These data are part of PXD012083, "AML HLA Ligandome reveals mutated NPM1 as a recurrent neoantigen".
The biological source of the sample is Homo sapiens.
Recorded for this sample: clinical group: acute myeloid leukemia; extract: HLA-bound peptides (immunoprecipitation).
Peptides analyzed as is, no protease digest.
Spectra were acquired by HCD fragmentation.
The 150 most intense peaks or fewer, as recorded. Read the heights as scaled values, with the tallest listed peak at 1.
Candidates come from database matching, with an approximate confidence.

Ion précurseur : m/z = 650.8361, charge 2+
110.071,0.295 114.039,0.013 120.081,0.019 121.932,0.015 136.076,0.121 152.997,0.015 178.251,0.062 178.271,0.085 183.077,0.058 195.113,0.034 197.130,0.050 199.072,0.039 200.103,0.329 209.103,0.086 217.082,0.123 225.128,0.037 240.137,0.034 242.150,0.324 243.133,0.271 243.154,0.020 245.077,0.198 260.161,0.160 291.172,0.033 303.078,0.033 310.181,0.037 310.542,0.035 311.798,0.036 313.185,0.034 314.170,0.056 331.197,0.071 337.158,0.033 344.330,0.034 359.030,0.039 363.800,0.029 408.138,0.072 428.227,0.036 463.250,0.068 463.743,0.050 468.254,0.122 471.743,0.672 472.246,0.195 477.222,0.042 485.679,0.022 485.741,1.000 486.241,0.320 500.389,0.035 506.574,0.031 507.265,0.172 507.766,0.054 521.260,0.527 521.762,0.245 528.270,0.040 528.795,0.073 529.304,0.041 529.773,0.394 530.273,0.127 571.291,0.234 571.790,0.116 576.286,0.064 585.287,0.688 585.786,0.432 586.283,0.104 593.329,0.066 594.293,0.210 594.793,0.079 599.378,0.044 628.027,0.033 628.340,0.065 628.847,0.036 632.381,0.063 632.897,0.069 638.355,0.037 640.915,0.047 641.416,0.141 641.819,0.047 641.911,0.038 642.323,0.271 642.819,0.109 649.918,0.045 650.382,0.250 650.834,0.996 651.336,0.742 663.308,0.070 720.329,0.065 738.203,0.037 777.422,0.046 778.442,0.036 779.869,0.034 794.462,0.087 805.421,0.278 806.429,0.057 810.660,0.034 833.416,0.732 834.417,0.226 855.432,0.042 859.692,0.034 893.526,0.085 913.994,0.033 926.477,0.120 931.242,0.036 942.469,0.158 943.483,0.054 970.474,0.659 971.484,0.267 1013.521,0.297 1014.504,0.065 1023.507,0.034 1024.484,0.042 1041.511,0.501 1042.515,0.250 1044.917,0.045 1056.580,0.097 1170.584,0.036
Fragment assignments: 260.16: y2, 331.20: y3, 468.25: y4, 291.17: y5^2, 638.36: y6, 794.46: y7, 893.53: y8, 1056.58: y9, 528.80: y9^2, 593.33: y10^2, 245.08: b2, 408.14: b3, 663.31: b5, 720.33: b6, 833.42: b7, 970.47: b8, 485.74: b8^2, 1041.51: b9, 521.26: b9^2, 585.29: b10^2, 242.15: y2-H2O, 243.13: y2-NH3, 313.19: y3-H2O, 314.17: y3-NH3, 777.42: y7-NH3, 477.22: b8-NH3^2, 1023.51: b9-H2O, 1024.48: b9-NH3, 576.29: b10-H2O^2, 217.08: a2, 805.42: a7, 1013.52: a9, 641.82: precursor-H2O^2, 642.32: precursor-NH3^2, 650.83: precursor^2, 200.10: internal-AQ, 209.10: internal-HA, 110.07: imm H, 136.08: imm Y, 243.15: y2-H2O M+1, 486.24: b8^2 M+1, 521.76: b9^2 M+1, 585.79: b10^2 M+1, 586.28: b10^2 M+2, 642.82: precursor-NH3^2 M+1, 651.34: precursor^2 M+1, 806.43: a7 M+1, 834.42: b7 M+1, 971.48: b8 M+1, 1042.52: b9 M+1
Best match: DEYVRGLHAQL (prob. 0.99)
Calculated monoisotopic mass: 1299.6571 Da
Matched intensity: 71%
Bonds covered: 10 of 10
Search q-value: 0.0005
Protein: TNFAIP3-interacting protein 2 (TNIP2, Q8NFZ5)
Protein positions: 235-245
Precursor neutral mass: 1299.658 Da